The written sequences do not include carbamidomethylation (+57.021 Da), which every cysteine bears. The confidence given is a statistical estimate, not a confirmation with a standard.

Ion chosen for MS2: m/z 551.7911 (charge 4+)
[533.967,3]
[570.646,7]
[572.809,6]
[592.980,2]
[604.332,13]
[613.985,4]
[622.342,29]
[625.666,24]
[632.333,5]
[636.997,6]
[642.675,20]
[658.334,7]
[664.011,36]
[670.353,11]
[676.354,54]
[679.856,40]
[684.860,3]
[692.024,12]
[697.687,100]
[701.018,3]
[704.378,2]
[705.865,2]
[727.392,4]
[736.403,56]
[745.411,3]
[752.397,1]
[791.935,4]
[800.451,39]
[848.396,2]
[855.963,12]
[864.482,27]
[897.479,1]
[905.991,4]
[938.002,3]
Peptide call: ITDM[Oxidation]QKIDVNERITNLER
P(correct): 0.99
Mods: oxidation on M4
Calculated monoisotopic mass: 2203.1267 Da
Precursor mass error: +3.9 ppm
Cleavages seen: 11 of 17
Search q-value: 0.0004
Order not fixed by the main ion series: N10-R12, T14-R18
What each peak is:
[533.967,3] (y13+++)
[570.646,7] (?)
[572.809,6] (y9++)
[592.980,2] (?)
[604.332,13] (?)
[613.985,4] (?)
[622.342,29] (y10++)
[625.666,24] (y15+++)
[632.333,5] (y5+)
[636.997,6] (?)
[642.675,20] (?)
[658.334,7] (?)
[664.011,36] (y16+++)
[670.353,11] (?)
[676.354,54] (?)
[679.856,40] (y11++)
[684.860,3] (?)
[692.024,12] (?)
[697.687,100] (y17+++)
[701.018,3] (?)
[704.378,2] (?)
[705.865,2] (?)
[727.392,4] (y12-H2O++)
[736.403,56] (y12++)
[745.411,3] (y6+)
[752.397,1] (?)
[791.935,4] (y13-NH3++)
[800.451,39] (y13++)
[848.396,2] (?)
[855.963,12] (y14-NH3++)
[864.482,27] (y14++)
[897.479,1] (?)
[905.991,4] (y15-CH4SO++)
[938.002,3] (y15++)

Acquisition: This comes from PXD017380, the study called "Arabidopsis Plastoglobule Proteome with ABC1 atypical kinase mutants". The material is from Arabidopsis thaliana. The sample: strain: Col-0; time: 2.5 weeks growth; medium: soil, 16 hour photoperiod. Cleavage enzyme: trypsin. Spectrometer: Q Exactive.